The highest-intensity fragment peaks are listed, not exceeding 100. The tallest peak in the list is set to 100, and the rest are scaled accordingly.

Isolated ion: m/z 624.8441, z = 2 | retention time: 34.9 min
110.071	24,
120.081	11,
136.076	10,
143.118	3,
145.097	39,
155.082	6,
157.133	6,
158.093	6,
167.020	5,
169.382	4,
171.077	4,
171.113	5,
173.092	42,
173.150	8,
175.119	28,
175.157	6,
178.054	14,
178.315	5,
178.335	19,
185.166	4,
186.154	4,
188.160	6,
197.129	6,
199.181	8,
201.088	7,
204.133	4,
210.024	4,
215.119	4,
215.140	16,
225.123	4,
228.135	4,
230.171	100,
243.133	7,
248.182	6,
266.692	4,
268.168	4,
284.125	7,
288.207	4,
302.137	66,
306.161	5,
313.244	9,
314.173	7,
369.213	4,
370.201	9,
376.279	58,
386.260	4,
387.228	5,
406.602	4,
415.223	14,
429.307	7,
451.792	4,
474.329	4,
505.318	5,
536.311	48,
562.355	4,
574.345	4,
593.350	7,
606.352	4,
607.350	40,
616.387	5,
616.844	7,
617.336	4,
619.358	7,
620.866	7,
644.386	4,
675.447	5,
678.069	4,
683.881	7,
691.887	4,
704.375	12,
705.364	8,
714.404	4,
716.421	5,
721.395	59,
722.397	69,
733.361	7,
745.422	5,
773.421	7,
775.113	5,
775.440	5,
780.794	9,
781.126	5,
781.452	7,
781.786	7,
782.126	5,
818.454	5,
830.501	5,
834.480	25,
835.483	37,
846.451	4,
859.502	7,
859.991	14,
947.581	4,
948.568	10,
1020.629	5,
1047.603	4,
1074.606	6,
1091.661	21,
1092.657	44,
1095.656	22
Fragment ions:
376.279 y1 +K(tmt)
536.311 y2 +C(cam)
607.350 y3 +A
721.395 y4 +N
834.480 y5 +L
173.092 b2 +TA
302.137 b3 +E
415.223 b4 +L
704.375 y4-NH3
155.082 b2-H2O
284.125 b3-H2O
145.097 a2
387.228 a4
314.173 AEL internal
230.171 cleaved tag
Candidate: TAELLNAC(cam)K(tmt) (0.99)
Formula: C50[13C]4H94N13[15N]O17S
Mass error: -0.8 ppm
Share of listed intensity explained: 42%
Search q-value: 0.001
From protein: Aspartate--tRNA ligase, mitochondrial (DARS2, Q6PI48)
Residues: 145-153
Taxon: Homo sapiens
Neutral mass: 1247.674 Da

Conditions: Species of origin: Homo sapiens. Conditions of this sample: material: cultured cells. Protease: trypsin. MS/MS on Orbitrap Fusion Lumos, fragmentation by HCD.